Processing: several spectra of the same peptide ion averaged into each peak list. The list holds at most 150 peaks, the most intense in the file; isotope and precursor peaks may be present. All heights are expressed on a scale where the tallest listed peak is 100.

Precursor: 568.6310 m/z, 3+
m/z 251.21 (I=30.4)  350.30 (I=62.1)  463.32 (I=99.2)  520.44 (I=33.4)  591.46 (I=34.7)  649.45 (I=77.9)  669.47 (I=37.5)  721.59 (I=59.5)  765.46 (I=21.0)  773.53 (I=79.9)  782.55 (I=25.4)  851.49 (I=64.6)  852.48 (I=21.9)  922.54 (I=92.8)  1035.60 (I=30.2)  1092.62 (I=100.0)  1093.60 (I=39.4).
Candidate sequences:
* YVVIHGIASDSVANMK [90%]
Modifications: none | Elemental formula: C75H122N20O23S | Theoretical neutral mass: 1702.8712 Da | Bond coverage: 7 of 15 | Order not shown by the fragments: Y1-V2, V3-H5, S9-D10, S11-V12, A13-K16
Peak identities: y4+ (463.32); y6+ (649.45); y8+ (851.49); y9+ (922.54); y10+ (1035.60); y11+ (1092.62); y14++ (721.59); b6+ (669.47); b7+ (782.55); b7-NH3+ (765.46); y8+ M+1 (852.48); y11+ M+1 (1093.60)

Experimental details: Sample organism: Zea mays. Precursors were fragmented using HCD. MS2 resolution: low (0.5 m/z tolerance).